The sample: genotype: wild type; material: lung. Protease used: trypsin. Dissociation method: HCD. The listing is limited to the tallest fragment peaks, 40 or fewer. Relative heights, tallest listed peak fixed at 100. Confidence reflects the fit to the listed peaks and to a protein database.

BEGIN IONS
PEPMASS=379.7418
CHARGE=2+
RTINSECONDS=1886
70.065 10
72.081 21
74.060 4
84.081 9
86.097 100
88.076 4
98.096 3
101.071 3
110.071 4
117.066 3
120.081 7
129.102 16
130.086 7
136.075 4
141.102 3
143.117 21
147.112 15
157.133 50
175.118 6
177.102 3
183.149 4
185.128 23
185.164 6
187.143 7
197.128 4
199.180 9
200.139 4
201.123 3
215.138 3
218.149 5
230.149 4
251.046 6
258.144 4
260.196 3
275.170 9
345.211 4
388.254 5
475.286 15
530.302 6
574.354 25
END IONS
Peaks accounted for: y1 +K 147.112, y2 +A 218.149, y3 +G 275.170, y4 +L 388.254, y5 +S 475.286, y6 +V 574.354, b2 +AL 185.128, y1-H2O 129.102, y1-NH3 130.086, y2-H2O 200.139, y2-NH3 201.123, y3-NH3 258.144, a2 157.133, V immonium 72.081, K-NH3 immonium 84.081, L/I immonium 86.097
Plausible peptides:
  ALVSLGAK (strong)
  AIVSLGAK (very weak)
These differ only by I and L, which have the same mass.
Explained intensity: 71% | Bond coverage: 6 of 7 | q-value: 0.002 | Measured neutral mass: 757.469 Da | Specificity: one end was not made by the enzyme